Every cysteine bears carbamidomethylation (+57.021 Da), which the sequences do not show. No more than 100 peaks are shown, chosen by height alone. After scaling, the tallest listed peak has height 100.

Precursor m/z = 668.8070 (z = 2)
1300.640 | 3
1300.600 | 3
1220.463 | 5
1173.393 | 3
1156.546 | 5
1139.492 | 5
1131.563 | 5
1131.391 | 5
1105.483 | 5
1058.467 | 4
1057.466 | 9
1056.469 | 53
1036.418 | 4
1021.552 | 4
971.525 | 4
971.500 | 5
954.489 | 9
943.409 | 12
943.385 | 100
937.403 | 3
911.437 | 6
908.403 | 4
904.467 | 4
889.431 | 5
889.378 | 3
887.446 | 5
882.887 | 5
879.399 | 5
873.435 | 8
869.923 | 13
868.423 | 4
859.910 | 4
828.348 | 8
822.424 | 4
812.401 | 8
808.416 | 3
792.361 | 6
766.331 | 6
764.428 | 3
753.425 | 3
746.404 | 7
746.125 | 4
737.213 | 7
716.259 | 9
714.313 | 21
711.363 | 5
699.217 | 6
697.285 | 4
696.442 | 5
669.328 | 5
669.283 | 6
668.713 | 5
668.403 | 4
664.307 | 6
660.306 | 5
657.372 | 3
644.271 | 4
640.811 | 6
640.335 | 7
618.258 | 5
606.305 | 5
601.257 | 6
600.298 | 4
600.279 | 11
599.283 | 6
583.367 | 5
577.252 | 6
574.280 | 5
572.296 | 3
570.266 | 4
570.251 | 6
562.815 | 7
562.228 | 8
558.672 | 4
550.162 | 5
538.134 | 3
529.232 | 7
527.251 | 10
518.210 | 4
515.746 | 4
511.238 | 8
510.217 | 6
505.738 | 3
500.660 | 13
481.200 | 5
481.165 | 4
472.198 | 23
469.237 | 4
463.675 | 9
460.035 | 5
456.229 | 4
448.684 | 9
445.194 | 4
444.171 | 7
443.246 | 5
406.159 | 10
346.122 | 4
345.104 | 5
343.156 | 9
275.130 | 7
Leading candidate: ARNEQDGGDLVY (confidence 45%) or other (confidence 55%)
Measured neutral mass: 1335.599 Da
Fragment ions:
599.283	b5
714.313	b6
828.348	b8
943.385	b9
472.198	b9++
1056.469	b10
697.285	b6-NH3
463.675	b9-NH3++
660.306	prec-NH3++
345.104	int(DGGD)
1057.466	b10 isotope
1058.467	b10 2nd isotope

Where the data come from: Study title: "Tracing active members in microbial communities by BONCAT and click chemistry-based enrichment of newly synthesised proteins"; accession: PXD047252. Species in the dataset: Saccharomyces cerevisiae and Escherichia coli str. K-12 substr. W3110. Conditions of this sample: extract: newly synthesised protein eluate (amino acid-blocked streptavidin beads). The proteins were cleaved with trypsin. Source instrument: Bruker Daltonics timsTOF series.